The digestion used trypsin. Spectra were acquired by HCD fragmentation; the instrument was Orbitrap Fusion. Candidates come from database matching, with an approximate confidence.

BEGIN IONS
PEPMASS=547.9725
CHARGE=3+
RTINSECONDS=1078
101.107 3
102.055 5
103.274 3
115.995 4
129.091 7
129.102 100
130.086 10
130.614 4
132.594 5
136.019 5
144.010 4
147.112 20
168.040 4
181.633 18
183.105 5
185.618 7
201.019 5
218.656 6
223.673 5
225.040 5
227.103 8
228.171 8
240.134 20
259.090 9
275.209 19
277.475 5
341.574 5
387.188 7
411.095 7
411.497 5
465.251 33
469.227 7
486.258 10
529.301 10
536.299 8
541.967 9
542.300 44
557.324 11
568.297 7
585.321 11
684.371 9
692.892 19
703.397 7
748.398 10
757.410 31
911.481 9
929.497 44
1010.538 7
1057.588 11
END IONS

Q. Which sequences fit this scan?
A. KEEVVKPEAEVEKK
Estimated probability: 0.99

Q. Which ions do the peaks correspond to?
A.
a1 101.107
immonium E 102.055
y1-H2O 129.102
y1-NH3 130.086
y1 147.112
int. PE 227.103
int. VK 228.171
b2-H2O 240.134
y2 275.209
b3 387.188
y8²⁺ 465.251
b4-NH3 469.227
b4 486.258
y9²⁺ 529.301
p-H2O³⁺ 541.967
p-NH3³⁺ 542.300
b5-NH3 568.297
b5 585.321
y12-NH3²⁺ 684.371
y12²⁺ 692.892
y6 703.397
b13²⁺ 748.398
y13²⁺ 757.410
y8-H2O 911.481
y8 929.497
b9 1010.538
y9 1057.588

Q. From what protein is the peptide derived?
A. Patellin-4 (PATL4, Q94C59), residues 103 to 116; number of other genes with the same peptide: 3.